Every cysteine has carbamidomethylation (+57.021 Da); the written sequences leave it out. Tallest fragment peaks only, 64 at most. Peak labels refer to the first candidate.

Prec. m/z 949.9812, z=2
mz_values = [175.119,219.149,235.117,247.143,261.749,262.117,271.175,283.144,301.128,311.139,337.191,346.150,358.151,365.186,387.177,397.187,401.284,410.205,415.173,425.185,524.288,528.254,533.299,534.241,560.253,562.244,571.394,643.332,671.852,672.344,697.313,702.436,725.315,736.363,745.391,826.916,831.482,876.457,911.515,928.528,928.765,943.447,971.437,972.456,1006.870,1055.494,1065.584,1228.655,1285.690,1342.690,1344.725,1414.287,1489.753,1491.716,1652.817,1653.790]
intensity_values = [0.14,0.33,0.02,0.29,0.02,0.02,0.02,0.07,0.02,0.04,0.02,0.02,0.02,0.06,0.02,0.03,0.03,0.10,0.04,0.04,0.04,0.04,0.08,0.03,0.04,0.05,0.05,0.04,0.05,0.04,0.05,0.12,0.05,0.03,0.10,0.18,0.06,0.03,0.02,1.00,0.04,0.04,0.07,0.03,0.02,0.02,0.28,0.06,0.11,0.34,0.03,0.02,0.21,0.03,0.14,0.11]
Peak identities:
y1 175.119
y3 401.284
y5 571.394
y6 702.436
y7 831.482
y8 928.528
y9 1065.584
y9(2+) 533.299
y10 1228.655
y11 1285.690
y11(2+) 643.332
y12 1342.690
y12(2+) 671.852
y13 1489.753
y13(2+) 745.391
y14 1652.817
y14(2+) 826.916
y15(2+) 876.457
b2 247.143
b3 410.205
b8 971.437
y2-NH3 271.175
y8-NH3 911.515
y9-H2O(2+) 524.288
a2 219.149
a8 943.447
int. HP 235.117
int. FGG 262.117
int. YF-CO 283.144
int. YH 301.128
int. YF 311.139
int. GYH 358.151
int. GGYH 415.173
int. YFGG 425.185
Best candidate: FVYFGGYHPEMGLLLR [confident, 99%]
PTMs: none
Chemical formula: C92H131N21O21S
Theoretical neutral mass: 1897.9549 Da
Bond coverage: 13 of 15
Protein match: Leucine/isoleucine/valine transporter subunit, periplasmic-binding component of ABC superfamily (livK1, Q1LKG9)
Observed mass: 1897.948 Da
Specificity: one end was not made by the enzyme
Residues whose order the peaks leave open: G12-L13

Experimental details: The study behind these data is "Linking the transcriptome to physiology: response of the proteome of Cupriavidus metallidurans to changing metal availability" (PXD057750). Sample source (organism): Cupriavidus metallidurans CH34. Sample details: medium: Tris-buffered mineral salt medium with sodium gluconate. The peptides come from proteins digested with trypsin. These are HCD spectra acquired on Orbitrap Exploris 480.